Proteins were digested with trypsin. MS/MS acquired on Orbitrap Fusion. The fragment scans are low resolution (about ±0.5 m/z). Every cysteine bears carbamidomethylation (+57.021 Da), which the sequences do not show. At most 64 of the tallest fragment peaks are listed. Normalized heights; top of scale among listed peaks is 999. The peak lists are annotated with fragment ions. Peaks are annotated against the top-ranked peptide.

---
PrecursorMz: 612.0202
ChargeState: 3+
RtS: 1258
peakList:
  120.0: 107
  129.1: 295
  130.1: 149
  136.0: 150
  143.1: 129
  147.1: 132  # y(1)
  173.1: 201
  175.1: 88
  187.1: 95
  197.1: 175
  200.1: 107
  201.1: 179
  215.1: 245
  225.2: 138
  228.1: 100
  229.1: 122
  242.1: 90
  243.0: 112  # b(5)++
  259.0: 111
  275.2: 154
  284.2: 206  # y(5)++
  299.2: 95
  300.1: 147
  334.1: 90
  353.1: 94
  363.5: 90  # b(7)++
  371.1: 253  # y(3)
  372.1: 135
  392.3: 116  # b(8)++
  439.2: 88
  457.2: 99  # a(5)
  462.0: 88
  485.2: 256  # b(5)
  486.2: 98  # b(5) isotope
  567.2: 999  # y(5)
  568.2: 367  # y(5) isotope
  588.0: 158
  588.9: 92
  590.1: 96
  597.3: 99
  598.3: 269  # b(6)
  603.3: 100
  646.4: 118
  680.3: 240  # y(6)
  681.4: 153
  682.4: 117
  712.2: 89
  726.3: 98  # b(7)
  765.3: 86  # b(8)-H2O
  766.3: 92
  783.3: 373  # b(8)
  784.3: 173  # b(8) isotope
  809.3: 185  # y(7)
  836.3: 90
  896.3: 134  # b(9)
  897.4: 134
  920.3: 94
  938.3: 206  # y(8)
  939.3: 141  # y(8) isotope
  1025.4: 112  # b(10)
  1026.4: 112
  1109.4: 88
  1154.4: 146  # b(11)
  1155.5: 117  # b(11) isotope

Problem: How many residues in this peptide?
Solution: The peptide is 17 residues long.

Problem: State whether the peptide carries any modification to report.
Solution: No, there is none to report.

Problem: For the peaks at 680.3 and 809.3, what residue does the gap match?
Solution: The difference is 129.0, which corresponds to glutamate (E), residue mass 129.0.

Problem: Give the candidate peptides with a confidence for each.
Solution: KGSVIIQGLEEIPVHSK
Probability correct: 99%

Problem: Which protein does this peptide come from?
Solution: Kinesin-like protein Klp61F (Klp61F, P46863, Drosophila melanogaster), residues 187 to 203.

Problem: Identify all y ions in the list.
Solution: y1, y3, y5, y6, y7 and y8.

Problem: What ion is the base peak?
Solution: The peak at m/z 567.2 belongs to y(5), i.e. the last 5 residues (PVHSK), charge 1+.

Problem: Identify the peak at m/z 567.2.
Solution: mz=567.2; ion=y(5); description=the last 5 residues (PVHSK), charge 1+